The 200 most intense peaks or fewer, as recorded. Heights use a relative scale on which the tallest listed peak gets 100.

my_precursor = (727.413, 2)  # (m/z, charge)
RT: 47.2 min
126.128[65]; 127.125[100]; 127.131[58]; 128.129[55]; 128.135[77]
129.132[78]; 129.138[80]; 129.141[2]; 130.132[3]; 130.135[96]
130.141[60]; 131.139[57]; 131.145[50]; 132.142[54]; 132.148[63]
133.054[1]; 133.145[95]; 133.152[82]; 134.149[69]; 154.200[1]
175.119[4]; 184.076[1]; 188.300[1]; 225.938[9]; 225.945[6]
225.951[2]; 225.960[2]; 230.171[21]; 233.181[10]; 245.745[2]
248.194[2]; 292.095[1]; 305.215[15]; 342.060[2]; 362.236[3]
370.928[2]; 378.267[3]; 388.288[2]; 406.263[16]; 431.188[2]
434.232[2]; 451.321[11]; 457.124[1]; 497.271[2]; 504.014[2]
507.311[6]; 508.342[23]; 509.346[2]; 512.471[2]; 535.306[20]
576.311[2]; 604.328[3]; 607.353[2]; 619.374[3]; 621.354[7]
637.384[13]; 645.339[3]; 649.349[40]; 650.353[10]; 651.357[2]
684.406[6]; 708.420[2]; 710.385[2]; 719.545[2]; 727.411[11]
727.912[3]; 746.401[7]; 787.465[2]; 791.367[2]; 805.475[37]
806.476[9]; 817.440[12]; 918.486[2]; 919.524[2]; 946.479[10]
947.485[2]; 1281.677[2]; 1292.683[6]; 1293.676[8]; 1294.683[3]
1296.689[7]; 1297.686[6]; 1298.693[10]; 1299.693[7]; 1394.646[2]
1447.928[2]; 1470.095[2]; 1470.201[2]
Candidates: {"[+304.2071]-TENPAEGK[+304.2071]": 0.99}
Modifications: a TMTpro tag on the N-terminus and a TMTpro tag on K8; Theoretical neutral mass: 1452.8070 Da; Matched intensity: 90%; Species: Rattus norvegicus; Precursor neutral mass: 1452.811 Da
Peak identities: 126.128 (tag reporter); 127.125 (tag reporter); 127.131 (tag reporter); 128.129 (tag reporter); 128.135 (tag reporter); 129.132 (tag reporter); 129.138 (tag reporter); 129.141 (tag reporter); 130.132 (tag reporter); 130.135 (tag reporter); 130.141 (tag reporter); 131.139 (tag reporter); 131.145 (tag reporter); 132.142 (tag reporter); 132.148 (tag reporter); 133.145 (tag reporter); 133.152 (tag reporter); 134.149 (tag reporter); 305.215 (intact tag); 378.267 (a1); 406.263 (b1); 451.321 (y1); 507.311 (a2); 508.342 (y2); 509.346 (y2 M+1); 535.306 (b2); 619.374 (y3-H2O); 621.354 (a3); 637.384 (y3); 649.349 (b3); 650.353 (b3 M+1); 651.357 (b3 M+2); 708.420 (y4); 727.411 (parent^2); 727.912 (parent^2 M+1); 746.401 (b4); 787.465 (y5-H2O); 805.475 (y5); 806.476 (y5 M+1); 817.440 (b5); 918.486 (a6); 919.524 (y6); 946.479 (b6); 947.485 (b6 M+1)

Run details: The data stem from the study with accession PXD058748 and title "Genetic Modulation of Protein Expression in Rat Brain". The sample material stems from Rattus norvegicus. The digest was prepared with trypsin. Fragmentation: HCD; instrument: Orbitrap Fusion.